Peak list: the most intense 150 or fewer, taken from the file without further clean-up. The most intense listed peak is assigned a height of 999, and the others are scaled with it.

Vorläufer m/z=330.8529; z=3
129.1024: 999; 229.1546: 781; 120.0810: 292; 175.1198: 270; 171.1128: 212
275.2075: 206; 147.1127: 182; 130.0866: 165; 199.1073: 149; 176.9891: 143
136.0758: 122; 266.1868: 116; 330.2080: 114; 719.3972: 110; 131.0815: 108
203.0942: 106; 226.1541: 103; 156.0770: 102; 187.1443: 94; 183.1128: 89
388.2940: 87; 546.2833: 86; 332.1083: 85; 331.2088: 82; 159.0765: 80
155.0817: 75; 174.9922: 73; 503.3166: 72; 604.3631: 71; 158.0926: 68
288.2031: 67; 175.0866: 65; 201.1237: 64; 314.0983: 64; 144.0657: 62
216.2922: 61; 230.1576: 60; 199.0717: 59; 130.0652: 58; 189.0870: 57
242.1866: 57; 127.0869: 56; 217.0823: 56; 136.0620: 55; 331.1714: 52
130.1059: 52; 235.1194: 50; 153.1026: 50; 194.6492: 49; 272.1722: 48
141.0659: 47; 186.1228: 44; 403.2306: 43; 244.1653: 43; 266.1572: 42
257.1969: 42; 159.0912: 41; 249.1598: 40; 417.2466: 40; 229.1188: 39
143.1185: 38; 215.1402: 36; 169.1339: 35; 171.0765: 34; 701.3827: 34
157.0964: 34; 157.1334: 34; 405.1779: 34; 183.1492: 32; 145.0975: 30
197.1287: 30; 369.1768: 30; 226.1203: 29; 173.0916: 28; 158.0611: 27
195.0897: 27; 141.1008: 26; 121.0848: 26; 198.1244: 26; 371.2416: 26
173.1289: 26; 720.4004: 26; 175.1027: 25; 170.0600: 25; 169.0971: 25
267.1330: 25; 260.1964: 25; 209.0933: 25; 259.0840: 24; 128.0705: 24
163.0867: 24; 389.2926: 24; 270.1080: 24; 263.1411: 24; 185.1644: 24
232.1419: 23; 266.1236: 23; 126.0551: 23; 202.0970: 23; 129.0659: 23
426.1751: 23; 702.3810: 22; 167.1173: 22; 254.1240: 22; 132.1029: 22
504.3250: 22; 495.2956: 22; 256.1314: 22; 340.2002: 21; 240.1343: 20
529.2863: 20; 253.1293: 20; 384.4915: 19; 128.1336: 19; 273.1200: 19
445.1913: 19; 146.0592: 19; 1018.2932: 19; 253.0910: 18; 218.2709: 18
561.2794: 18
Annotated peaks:
| m/z | ion |
|---|---|
| 129.1024 | y1-H2O |
| 130.0866 | y1-NH3 |
| 130.1059 | y1-H2O+i |
| 131.0815 | a2 |
| 141.0659 | b2-H2O |
| 147.1127 | y1 |
| 159.0765 | b2 |
| 194.6492 | y3^2 |
| 244.1653 | a3 |
| 257.1969 | y2-H2O |
| 275.2075 | y2 |
| 369.1768 | b4-H2O |
| 388.2940 | y3 |
| 503.3166 | y4 |
| 504.3250 | y4+i |
| 604.3631 | y5 |
| 701.3827 | y6-H2O |
| 702.3810 | y6-H2O+i |
| 719.3972 | y6 |
| 720.4004 | y6+i |
Proposed peptides: {"GTLDTDIKK": "very strong, 99%"}
Modified residues: none; Molecular formula: C42H75N11O16; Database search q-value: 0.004; Precursor neutral mass: 989.537 Da; Order taken from the database: G1-T2

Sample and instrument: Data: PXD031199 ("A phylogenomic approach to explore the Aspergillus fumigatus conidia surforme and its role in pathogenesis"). For digestion, trypsin was used. The mass spectrometer was Q Exactive HF.